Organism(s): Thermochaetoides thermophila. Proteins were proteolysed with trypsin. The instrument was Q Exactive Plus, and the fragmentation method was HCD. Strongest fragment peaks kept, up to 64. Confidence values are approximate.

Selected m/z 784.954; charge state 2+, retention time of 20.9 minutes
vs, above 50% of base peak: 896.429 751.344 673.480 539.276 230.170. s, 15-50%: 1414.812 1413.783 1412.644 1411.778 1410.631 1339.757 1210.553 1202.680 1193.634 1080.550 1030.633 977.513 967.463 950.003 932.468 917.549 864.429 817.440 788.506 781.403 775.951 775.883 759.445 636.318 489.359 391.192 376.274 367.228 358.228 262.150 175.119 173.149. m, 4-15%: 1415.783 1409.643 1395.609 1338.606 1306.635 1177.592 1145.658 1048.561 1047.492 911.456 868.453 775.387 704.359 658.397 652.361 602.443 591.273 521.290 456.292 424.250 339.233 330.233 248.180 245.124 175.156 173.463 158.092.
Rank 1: [TMT6plex]-HGDIEDALLK[TMT6plex]
Confidence: confident, 99%
Other possibilities: none
Modified residues: a TMT 6/10/11-plex tag on the N-terminus and a TMT 6/10/11-plex tag on K10 | Monoisotopic mass: 1567.8976 Da | Explained intensity: 45% | Observed mass: 1567.893 Da
Labelled peaks: cleaved tag 230.170 | a1 339.233 | b1 367.228 | y1 376.274 | b2 424.250 | y2 489.359 | b3 539.276 | y3 602.443 | b4 652.361 | y4 673.480 | precursor-H2O++ 775.951 | b5 781.403 | y5 788.506 | b6 896.429 | y6 917.549 | b7 967.463 | y7 1030.633 | b8 1080.550 | y8 1145.658 | b9 1193.634 | y9 1202.680
Probable co-eluting peptide: [TMT6plex]-QYDDILAEESR, 2+, precursor 784.39. Ions: y1 175.119 | y2 262.150 | y3 391.192 | b2 521.290 | y5 591.273 | b3 636.318 | y6 704.359 | b4 751.344 | y7 817.440 | b5 864.429 | y8 932.468 | b6 977.513 | y9 1047.492 | b8 1177.592 | y10 1210.553 | b9 1306.635